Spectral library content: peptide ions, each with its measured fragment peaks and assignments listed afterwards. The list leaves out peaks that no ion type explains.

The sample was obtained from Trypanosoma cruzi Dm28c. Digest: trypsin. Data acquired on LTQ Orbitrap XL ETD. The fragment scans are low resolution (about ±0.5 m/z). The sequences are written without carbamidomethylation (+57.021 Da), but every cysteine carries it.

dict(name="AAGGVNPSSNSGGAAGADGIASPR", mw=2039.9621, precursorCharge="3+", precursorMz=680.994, Mz=[272.2,356.2,359.2,360.3,412.2,430.2,470.3,471.3,564.4,600.4,601.4,628.2,636.4,651.2,654.3,655.3,715.4,716.4,750.1,786.6,806.5,825.4,842.2,885.7,1127.6], rel=[15,11,39,8,10,21,26,10,15,32,11,16,24,14,22,11,14,8,21,28,56,13,100,31,8], ann=["y2","b5","y3","y3 13C","y4-H2O","y4","b6","b6 13C","b14²⁺","y6","y6 13C","b16²⁺","b8-H2O","y15²⁺","b8","b8 13C","y7","y7 13C","b19²⁺","y18²⁺ or y8","b20²⁺","y9-H2O","b21²⁺","b22²⁺","b14"])
ID confidence: almost certain, 99%

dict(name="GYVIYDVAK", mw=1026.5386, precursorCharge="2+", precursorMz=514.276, Mz=[193.0,221.0,404.2,432.3,433.2,434.2,486.2,595.3,807.4,808.4], rel=[22,29,45,15,33,7,23,100,73,16], ann=["a2","b2","y7²⁺","y4","b4","b4 13C","y8²⁺","y5","y7","y7 13C"])
ID confidence: highly likely, 85%
Lower-ranked matches: GYIVYDVAK - less likely, 10%

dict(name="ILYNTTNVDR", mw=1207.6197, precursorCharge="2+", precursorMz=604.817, Mz=[199.1,227.2,290.1,389.3,390.3,476.3,482.9,491.8,503.3,504.3,548.1,687.4,705.4,706.4,802.4,819.4,902.5,919.4,964.4,965.4,966.5,982.4,983.4,1034.5], rel=[21,20,6,6,7,3,58,25,14,11,14,7,41,11,11,50,3,4,16,22,10,100,33,4], ann=["a2","b2","y2","y3","b3","a4","y8-H2O²⁺","y8²⁺","y4","b4","y9²⁺","y6-H2O","y6","b6","b7-H2O or y7-NH3","y7","b8-NH3","b8","y8-H2O","y8-NH3","y8-NH3 13C","y8","y8 13C","b9"])
ID confidence: almost certain, 99%

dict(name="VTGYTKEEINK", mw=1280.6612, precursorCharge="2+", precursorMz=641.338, Mz=[240.1,261.1,374.3,393.2,431.4,485.2,503.3,513.0,532.5,541.4,583.0,592.0,760.4,779.4,844.4,861.5,862.4,908.4,909.5,1021.5,1022.5,1024.6,1063.5,1064.5,1081.5,1082.5,1135.5,1136.6,1182.6], rel=[7,10,10,13,7,9,13,13,11,82,22,100,23,11,8,48,14,13,7,18,11,8,5,8,30,20,13,7,5], ann=["b3-H2O","y2","y3","a4","y7²⁺","y4-H2O","y4","y8²⁺","y9-H2O²⁺","y9²⁺","y10-H2O²⁺","y10²⁺","y6","b7","y7-NH3","y7","y7 13C","b8","b8 13C","b9","b9 13C","y8","y9-H2O","y9-NH3","y9","y9 13C","b10","b10 13C","y10"])
ID confidence: almost certain, 99%

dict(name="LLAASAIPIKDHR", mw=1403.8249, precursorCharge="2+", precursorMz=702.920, Mz=[294.2,298.2,312.2,369.3,438.3,509.3,527.3,528.3,590.1,622.4,640.5,641.4,646.8,668.4,747.5,765.4,766.5,878.5,879.6,949.5,1036.6,1093.7,1094.7,1178.6], rel=[6,4,54,8,12,11,16,4,15,8,12,7,13,7,8,100,35,16,6,6,11,64,32,4], ann=["y2-H2O","b3","y2","b4","b5-H2O","b6-H2O","b6","b6 13C","y11²⁺","b7-H2O","b7","b7 13C","y12²⁺","y5","y6-H2O","y6","y6 13C","y7","y7 13C","y8","y9","b11","b11 13C","y11"])
ID confidence: almost certain, 99%

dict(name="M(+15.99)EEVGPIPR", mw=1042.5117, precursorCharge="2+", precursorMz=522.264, Mz=[259.0,272.1,277.0,406.1,407.1,465.3,482.3,539.3,540.3,562.2,638.4,639.3,767.4,772.3,896.4,897.4], rel=[11,28,19,38,8,8,36,100,8,11,60,8,26,23,63,20], ann=["b2-H2O","y2","b2","b3","b3 13C","y4-NH3","y4","y5","y5 13C","b5","y6","y6 13C","y7","b7","y8","y8 13C"])
ID confidence: almost certain, 99%